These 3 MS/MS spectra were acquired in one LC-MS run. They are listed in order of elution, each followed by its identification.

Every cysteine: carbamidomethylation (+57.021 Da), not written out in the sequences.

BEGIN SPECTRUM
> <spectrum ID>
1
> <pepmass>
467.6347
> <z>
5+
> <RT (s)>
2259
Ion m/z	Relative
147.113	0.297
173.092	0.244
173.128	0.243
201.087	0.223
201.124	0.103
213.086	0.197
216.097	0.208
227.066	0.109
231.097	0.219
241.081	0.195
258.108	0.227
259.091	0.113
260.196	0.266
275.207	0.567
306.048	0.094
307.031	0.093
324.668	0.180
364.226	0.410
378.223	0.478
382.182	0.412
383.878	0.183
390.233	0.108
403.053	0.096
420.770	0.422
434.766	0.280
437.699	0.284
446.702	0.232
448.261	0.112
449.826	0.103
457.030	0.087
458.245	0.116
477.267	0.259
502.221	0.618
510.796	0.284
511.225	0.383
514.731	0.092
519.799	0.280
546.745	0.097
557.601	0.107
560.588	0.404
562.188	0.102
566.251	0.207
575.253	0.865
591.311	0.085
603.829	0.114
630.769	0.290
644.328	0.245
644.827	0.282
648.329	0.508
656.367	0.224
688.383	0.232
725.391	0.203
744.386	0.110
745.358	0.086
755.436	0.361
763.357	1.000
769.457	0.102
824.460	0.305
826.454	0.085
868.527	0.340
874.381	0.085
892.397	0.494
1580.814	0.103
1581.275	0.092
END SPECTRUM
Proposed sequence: RKLEEVLSTEGAEEN(deam)GNSDKK 99%
Bonds covered: 14 of 20
Protein's organism: Homo sapiens
Measured neutral mass: 2333.137 Da
Peak identities:
m/z 147.113: y_1
m/z 173.092: AE-CO internal
m/z 173.128: LS-CO internal
m/z 201.087: AE internal
m/z 201.124: LS internal
m/z 213.086: TE-H2O internal
m/z 231.097: TE internal
m/z 241.081: EE-H2O internal
m/z 258.108: EGA internal
m/z 259.091: EE internal
m/z 275.207: y_2
m/z 324.668: y_6^2
m/z 378.223: b_6^2
m/z 382.182: y_7^2
m/z 390.233: y_3
m/z 434.766: b_7^2
m/z 437.699: y_8-H2O^2
m/z 446.702: y_8^2
m/z 477.267: y_4
m/z 502.221: y_9-H2O^2
m/z 511.225: y_9^2
m/z 519.799: b_9-H2O^2
m/z 546.745: y_10^2
m/z 566.251: y_11-H2O^2
m/z 575.253: y_11^2
m/z 591.311: y_5
m/z 630.769: y_12-H2O^2
m/z 648.329: y_6
m/z 656.367: b_5
m/z 755.436: b_6
m/z 763.357: y_7
m/z 868.527: b_7
m/z 874.381: y_8-H2O
m/z 892.397: y_8

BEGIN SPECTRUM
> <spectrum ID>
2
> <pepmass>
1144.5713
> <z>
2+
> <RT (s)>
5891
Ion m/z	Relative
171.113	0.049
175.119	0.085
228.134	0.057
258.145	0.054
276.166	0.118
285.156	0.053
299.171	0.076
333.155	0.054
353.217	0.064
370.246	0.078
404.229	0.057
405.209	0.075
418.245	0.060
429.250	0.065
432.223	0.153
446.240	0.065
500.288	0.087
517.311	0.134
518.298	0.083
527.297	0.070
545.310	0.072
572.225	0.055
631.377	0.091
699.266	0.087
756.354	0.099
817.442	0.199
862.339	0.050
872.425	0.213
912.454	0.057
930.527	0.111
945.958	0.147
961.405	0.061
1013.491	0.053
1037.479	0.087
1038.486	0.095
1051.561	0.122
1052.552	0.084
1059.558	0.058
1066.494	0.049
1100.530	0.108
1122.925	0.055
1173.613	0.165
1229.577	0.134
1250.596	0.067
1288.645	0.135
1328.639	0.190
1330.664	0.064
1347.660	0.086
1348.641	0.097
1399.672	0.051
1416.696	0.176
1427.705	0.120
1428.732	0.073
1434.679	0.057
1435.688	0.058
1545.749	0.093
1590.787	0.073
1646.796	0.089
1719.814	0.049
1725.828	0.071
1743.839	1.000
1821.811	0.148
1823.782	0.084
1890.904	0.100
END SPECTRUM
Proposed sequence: VGIGAFPTEQDNEIGELLQ(deam)TR 99%
Bonds covered: 15 of 20
Protein's organism: Homo sapiens
Measured neutral mass: 2287.128 Da
Peak identities:
m/z 171.113: GI internal
m/z 175.119: y_1
m/z 228.134: GIG internal
m/z 276.166: y_2
m/z 299.171: GIGA internal
m/z 405.209: y_3
m/z 500.288: y_4-H2O
m/z 517.311: a_6
m/z 518.298: y_4
m/z 527.297: b_6-H2O
m/z 545.310: b_6
m/z 631.377: y_5
m/z 817.442: y_7
m/z 872.425: y_15^2
m/z 930.527: y_8
m/z 945.958: y_16^2
m/z 1059.558: y_9
m/z 1173.613: y_10
m/z 1229.577: b_12
m/z 1288.645: y_11
m/z 1399.672: y_12-NH3
m/z 1416.696: y_12
m/z 1545.749: y_13
m/z 1646.796: y_14
m/z 1725.828: y_15-H2O
m/z 1743.839: y_15
m/z 1890.904: y_16

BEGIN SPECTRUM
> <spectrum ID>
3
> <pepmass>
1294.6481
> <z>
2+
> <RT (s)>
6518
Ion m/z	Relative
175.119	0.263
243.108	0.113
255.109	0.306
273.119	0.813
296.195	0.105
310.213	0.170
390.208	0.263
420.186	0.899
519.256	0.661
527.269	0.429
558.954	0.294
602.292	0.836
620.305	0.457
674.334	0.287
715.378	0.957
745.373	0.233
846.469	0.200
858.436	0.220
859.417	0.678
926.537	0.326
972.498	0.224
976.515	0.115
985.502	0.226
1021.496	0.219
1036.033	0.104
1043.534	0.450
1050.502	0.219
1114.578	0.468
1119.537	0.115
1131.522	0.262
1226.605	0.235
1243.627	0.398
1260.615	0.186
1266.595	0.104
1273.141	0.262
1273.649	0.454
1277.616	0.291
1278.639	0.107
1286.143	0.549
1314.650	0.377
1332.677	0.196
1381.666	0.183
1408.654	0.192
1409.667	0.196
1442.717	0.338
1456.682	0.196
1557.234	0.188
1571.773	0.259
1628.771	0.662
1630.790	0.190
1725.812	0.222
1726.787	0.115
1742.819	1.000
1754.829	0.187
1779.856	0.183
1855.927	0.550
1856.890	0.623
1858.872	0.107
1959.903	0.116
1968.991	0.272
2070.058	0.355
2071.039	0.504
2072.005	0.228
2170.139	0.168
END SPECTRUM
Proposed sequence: (carb)-GTAFVTLLNGEQAEAAINAFHQSR 99%
Bonds covered: 20 of 23
Protein's organism: Homo sapiens
Measured neutral mass: 2587.282 Da
Peak identities:
m/z 175.119: y_1
m/z 255.109: b_3-H2O
m/z 273.119: b_3
m/z 390.208: y_3
m/z 420.186: b_4
m/z 519.256: b_5
m/z 527.269: y_4
m/z 602.292: b_6-H2O
m/z 620.305: b_6
m/z 674.334: y_5
m/z 715.378: b_7-H2O
m/z 745.373: y_6
m/z 846.469: b_8
m/z 859.417: y_7
m/z 972.498: y_8
m/z 1043.534: y_9
m/z 1114.578: y_10
m/z 1226.605: y_11-NH3
m/z 1243.627: y_11
m/z 1286.143: prec-NH3^2
m/z 1314.650: y_12
m/z 1442.717: y_13
m/z 1456.682: b_14-H2O
m/z 1571.773: y_14
m/z 1628.771: y_15
m/z 1725.812: y_16-NH3
m/z 1742.819: y_16
m/z 1855.927: y_17
m/z 1968.991: y_18
m/z 2070.058: y_19

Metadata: Sample origin: Homo sapiens. Urea lysis, TCEP/iodoacetamide, Lys-C then trypsin digestion, C18 desalting, hSAX fractionation pooled into 4 fractions; nanoLC C18 50 cm, 220 min gradient, Q Exactive Top10 HCD, label-free quantification. Recorded for this sample: strain: NB4; material: cells; medium: RPMI-1640; method: label-free nanoLC-MS/MS, Q Exactive, Top10 HCD. Proteolysis was carried out with trypsin. Fragmentation = HCD.